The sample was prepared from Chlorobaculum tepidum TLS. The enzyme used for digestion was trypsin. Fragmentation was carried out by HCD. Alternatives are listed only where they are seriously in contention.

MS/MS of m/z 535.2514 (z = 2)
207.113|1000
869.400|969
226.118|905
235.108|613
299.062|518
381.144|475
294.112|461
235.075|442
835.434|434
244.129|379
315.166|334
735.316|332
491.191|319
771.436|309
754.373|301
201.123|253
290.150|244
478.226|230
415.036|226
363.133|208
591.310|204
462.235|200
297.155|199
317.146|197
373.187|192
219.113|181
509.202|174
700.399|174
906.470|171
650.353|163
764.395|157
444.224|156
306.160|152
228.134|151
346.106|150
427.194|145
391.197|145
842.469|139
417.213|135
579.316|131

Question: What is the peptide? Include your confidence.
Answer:
1. ATAAFVQSM[+15.9949]Q (almost certain, 99%)

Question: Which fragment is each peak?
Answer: y2+ 294.11, y3+ 381.14, y4+ 509.20, b3+ 244.13, b4+ 315.17, b5+ 462.24, y3-CH4SO+ 317.15, y3-H2O+ 363.13, y4-H2O+ 491.19, b3-H2O+ 226.12, b4-H2O+ 297.16, b5-H2O+ 444.22, internal-AAF 290.15, internal-TAAF 391.20
Likely interfering peptide: TVDYLTSDR (2+), giving b2+ 201.12, y4+ 478.23, y5+ 591.31, y6+ 754.37, y7+ 869.40